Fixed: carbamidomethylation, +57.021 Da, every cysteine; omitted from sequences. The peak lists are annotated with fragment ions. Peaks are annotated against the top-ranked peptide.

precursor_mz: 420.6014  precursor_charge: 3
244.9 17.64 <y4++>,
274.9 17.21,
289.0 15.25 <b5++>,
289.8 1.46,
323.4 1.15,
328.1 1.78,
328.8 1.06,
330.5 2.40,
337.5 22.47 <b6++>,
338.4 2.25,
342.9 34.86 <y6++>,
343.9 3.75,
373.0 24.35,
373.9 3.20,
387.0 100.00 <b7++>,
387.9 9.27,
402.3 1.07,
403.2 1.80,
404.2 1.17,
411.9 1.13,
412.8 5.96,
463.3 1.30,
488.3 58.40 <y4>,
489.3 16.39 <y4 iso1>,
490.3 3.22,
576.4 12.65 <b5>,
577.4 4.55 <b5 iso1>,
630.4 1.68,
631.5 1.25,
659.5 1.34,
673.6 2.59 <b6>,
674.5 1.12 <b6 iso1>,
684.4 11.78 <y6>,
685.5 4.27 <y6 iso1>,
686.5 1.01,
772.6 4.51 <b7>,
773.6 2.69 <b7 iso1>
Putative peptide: VLHLIPVPFPK (highly likely, 90%)
Elemental formula: C64H102N14O12
Theoretical neutral mass: 1258.7802 Da
Precursor error: +1.7 ppm
Matched intensity: 78%
Protein's organism: Leishmania infantum
Measured neutral mass: 1258.782 Da
Order taken from the database: V1-I5, P8-K11

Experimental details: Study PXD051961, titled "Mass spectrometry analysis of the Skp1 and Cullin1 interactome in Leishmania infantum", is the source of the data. Material from Leishmania infantum was analysed. Digest: trypsin. Precursors were fragmented using CID; instrument: LTQ Orbitrap Velos. Fragment masses are of low resolution, good to about 0.5 m/z.